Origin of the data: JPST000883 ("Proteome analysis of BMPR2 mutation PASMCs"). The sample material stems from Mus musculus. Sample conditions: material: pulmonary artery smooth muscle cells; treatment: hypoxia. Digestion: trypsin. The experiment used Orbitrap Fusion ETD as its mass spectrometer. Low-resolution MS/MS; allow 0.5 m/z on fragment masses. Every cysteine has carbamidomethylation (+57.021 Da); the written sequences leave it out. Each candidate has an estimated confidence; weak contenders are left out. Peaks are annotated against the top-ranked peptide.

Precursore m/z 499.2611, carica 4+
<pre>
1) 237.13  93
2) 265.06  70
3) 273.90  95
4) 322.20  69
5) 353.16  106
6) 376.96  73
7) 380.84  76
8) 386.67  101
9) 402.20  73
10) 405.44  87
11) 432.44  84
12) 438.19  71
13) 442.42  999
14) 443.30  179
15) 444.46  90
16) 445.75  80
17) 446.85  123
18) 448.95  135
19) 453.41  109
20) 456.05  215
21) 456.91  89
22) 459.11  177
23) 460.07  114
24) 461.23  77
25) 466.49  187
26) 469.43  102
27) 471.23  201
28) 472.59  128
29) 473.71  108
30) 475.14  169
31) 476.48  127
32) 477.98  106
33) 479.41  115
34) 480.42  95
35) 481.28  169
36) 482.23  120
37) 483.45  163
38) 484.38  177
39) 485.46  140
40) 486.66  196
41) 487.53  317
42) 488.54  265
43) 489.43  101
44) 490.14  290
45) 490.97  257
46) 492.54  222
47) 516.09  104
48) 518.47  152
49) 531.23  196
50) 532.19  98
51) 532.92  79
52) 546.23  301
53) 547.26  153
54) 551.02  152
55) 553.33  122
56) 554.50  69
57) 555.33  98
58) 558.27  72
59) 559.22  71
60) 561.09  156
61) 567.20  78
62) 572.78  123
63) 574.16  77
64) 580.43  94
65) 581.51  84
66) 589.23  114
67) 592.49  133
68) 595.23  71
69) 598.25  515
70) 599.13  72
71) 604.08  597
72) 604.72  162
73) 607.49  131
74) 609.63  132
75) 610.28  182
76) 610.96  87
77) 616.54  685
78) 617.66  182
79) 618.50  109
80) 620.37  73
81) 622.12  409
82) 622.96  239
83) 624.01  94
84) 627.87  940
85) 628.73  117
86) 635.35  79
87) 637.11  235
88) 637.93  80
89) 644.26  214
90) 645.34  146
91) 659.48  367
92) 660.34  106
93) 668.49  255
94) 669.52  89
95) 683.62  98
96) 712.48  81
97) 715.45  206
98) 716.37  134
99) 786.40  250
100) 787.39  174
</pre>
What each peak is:
322.20  y2
546.23  y4
659.48  y5
380.84  y6^2+
604.08  y14^3+
627.87  y15^3+
442.42  b4
668.49  b11^2+
443.30  b4 iso1
660.34  y5 iso1
Best candidate: LAEQHRQIEETLSHFR (99%)
PTMs: none
Molecular formula: C86H136N28O27
Matched intensity: 23%
Bond coverage: 7 of 15
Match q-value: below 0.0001